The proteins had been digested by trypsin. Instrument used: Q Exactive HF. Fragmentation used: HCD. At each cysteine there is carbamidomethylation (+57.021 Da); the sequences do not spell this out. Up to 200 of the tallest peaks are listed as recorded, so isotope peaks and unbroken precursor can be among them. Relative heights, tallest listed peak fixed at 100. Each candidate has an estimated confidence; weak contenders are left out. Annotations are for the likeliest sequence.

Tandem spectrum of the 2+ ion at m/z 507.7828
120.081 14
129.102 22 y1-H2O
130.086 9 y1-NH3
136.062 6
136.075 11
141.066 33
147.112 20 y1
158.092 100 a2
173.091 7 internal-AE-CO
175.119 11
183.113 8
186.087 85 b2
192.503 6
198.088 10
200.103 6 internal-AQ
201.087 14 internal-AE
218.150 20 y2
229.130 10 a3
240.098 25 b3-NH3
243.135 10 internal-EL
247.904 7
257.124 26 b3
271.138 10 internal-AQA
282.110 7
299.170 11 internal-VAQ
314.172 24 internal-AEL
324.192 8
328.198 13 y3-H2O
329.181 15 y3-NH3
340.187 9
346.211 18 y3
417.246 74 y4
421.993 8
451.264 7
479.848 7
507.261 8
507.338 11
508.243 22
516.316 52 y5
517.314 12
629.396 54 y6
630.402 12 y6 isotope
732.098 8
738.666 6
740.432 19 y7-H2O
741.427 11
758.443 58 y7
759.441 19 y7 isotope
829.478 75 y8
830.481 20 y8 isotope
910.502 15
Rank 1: NAAELVAQAK (0.99)
Modifications: none; Chemical formula: C43H75N13O15; Calculated mass: 1013.5506 Da; Bond coverage: 8 of 9; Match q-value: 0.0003; Order not shown by the fragments: N1-A2